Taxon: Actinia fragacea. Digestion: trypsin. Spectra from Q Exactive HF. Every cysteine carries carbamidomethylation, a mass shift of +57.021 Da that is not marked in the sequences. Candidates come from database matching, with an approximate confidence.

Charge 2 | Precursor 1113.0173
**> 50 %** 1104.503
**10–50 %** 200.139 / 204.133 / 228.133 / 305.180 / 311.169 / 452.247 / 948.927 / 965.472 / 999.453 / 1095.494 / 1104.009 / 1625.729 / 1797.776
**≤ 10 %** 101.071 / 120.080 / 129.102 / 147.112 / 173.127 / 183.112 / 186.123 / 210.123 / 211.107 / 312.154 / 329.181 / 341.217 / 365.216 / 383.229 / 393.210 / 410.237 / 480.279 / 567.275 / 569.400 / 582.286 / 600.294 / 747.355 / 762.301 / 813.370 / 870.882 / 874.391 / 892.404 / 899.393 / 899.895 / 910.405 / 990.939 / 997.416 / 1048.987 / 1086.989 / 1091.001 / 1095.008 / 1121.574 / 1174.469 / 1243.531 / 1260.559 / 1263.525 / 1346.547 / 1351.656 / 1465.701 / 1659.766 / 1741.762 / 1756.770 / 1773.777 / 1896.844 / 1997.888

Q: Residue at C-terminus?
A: Residue: lysine (K).

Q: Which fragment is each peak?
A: y1 147.112; y2 204.133; y3 305.180; y4 452.247; y5 567.275; y9 965.472; y10 1121.574; y12 1351.656; y13 1465.701; y14 1625.729; y14++ 813.370; y15++ 870.882; y16 1797.776; y16++ 899.393; y17 1896.844; y17++ 948.927; y18 1997.888; y18++ 999.453; y19++ 1048.987; b2 228.133; b3 329.181; b6 600.294; b11 1260.559; b16 1773.777; y1-H2O 129.102; y2-H2O 186.123; y18-NH3++ 990.939; b2-H2O 210.123; b2-NH3 211.107; b3-H2O 311.169; b3-NH3 312.154; b4-H2O 410.237; b6-H2O 582.286; b11-NH3 1243.531; a1 101.071; a2 200.139; precursor-H2O++ 1104.009; precursor-NH3++ 1104.503; immonium F 120.080; y16++ 13C 899.895

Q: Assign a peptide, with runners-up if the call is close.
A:
1) QVTVGDCNTERPGMIDFTGK: 99%

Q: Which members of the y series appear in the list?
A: y1, y2, y3, y4, y5, y9, y10, y12, y13, y14, y15, y16, y17, y18 and y19.

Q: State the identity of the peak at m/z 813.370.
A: The peak at m/z 813.370 is assigned to y14++, which represents the last 14 residues (CNTERPGMIDFTGK), charge 2+.